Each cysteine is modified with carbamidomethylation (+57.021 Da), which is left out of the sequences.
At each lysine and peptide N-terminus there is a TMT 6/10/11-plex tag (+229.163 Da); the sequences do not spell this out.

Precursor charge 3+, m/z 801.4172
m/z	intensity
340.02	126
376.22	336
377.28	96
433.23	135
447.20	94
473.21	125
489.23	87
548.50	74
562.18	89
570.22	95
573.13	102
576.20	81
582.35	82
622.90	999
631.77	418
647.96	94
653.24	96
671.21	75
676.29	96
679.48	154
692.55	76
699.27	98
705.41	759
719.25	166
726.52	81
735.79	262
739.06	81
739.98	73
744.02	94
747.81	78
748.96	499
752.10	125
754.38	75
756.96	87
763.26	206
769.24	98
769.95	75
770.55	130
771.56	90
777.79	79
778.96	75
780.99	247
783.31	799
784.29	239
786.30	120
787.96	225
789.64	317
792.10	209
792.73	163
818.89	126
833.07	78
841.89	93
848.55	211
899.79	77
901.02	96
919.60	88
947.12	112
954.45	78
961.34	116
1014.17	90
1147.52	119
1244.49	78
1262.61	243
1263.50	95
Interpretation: FNIDEVLQEWEAEHGK [good, 90%]
Modified residues: only the fixed ones | Molecular formula: C103[13C]8H166N24[15N]2O33 | Calculated mass: 2401.2320 Da | Precursor error: -0.9 ppm | Share of listed intensity explained: 16% | Bond coverage: 9 of 15 | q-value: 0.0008 | Protein's organism: Homo sapiens | Neutral mass: 2401.230 Da | Order not fixed by the main ion series: N2-I3, V6-E11
Peak annotations: 376.22 y1; 433.23 y2; 473.21 b2-H2O; 562.18 y12 3+; 570.22 y3; 676.29 y15 3+; 699.27 y4; 719.25 b4; 770.55 y5; 777.79 y11 2+; 848.55 b5; 899.79 y13 2+; 1014.17 b15 2+

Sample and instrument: Taxon: Homo sapiens. The sample: material: cells (streptavidin-enriched proximity-labeled proteins); genotype: doxycycline-inducible AT1R-APEX overexpression; extract: biotin-streptavidin enrichment; method: TMT multiplexed labeling, Orbitrap. The peptides result from digestion with trypsin. Fragmentation used: CID. MS2 resolution: low (0.5 m/z tolerance).